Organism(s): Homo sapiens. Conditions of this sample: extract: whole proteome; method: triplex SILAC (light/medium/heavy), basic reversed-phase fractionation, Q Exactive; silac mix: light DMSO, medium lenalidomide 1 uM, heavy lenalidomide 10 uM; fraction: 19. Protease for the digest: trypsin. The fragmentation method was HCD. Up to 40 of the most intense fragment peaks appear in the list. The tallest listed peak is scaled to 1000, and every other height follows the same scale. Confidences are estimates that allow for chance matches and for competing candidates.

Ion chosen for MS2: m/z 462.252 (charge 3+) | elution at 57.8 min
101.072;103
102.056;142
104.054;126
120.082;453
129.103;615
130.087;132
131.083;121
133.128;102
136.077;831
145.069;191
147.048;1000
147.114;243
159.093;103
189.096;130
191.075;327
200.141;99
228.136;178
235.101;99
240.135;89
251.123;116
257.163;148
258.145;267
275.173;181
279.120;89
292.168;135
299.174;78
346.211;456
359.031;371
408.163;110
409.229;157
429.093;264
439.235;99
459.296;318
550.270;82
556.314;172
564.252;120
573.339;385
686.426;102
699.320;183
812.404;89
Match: YKFMELNLAQK [almost certain]
PTMs: none | Molecular formula: C64H101N15O17S | Monoisotopic mass: 1383.7221 Da | Intensity explained: 65% | Bond coverage: 8 of 10
Marked peaks:
101.072	Q immonium
102.056	E immonium
104.054	M immonium
120.082	F immonium
129.103	y1-H2O
130.087	y1-NH3
136.077	Y immonium
147.114	y1
200.141	int. LN-CO
228.136	int. LN
251.123	int. FM-CO
257.163	y2-H2O
258.145	y2-NH3
275.173	y2
279.120	int. FM
292.168	b2
299.174	int. NLA
346.211	y3
408.163	int. FME
439.235	b3
459.296	y4
556.314	y5-NH3
573.339	y5
686.426	y6
699.320	b5
812.404	b6